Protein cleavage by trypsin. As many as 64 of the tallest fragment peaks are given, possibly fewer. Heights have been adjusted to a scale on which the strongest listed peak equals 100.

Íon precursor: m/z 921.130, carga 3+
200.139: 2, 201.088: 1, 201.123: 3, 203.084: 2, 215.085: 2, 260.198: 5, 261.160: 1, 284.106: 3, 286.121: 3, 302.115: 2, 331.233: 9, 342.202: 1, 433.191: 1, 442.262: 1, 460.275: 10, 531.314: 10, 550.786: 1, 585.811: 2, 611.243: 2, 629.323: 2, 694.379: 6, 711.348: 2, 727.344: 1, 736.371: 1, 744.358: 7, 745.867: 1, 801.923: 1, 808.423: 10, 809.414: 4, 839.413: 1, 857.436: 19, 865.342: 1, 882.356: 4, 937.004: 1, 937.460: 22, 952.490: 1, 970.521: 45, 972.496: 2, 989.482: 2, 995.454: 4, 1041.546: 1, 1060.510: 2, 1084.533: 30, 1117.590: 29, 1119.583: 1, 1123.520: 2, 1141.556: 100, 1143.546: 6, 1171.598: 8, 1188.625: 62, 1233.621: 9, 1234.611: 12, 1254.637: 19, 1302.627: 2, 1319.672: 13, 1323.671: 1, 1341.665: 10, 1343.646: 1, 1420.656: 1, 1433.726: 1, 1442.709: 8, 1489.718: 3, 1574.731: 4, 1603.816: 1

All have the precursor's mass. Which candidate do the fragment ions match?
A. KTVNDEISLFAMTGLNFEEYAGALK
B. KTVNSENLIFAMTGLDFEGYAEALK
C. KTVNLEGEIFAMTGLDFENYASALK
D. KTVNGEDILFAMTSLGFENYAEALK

KTVNGEDILFAMTSLGFENYAEALK, listed as D. Per candidate, the matched b and y ions number 4 for A, 5 for B, 2 for C and 19 for D.

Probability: 99%
What each peak is: [(201.088, "int(AE)"), (201.123, "int(TV)"), (203.084, "int(AM)"), (260.198, "y2+"), (261.160, "int(LF)"), (331.233, "y3+"), (342.202, "int(DIL)"), (442.262, "y4-H2O+"), (460.275, "y4+"), (531.314, "y5+"), (550.786, "b10-NH3++"), (585.811, "b11-H2O++"), (629.323, "b6+"), (694.379, "y6+"), (744.358, "b7+"), (745.867, "b14-NH3++"), (801.923, "b15-H2O++"), (808.423, "y7+"), (839.413, "b8-H2O+"), (857.436, "b8+"), (937.460, "y8+"), (970.521, "b9+"), (1084.533, "y9+"), (1117.590, "b10+"), (1123.520, "y10-H2O+"), (1141.556, "y10+"), (1171.598, "b11-NH3+"), (1188.625, "b11+"), (1254.637, "y11+"), (1302.627, "b12-NH3+"), (1319.672, "b12+"), (1323.671, "y12-H2O+"), (1341.665, "y12+"), (1442.709, "y13+"), (1489.718, "b14-H2O+"), (1603.816, "b15-NH3+")]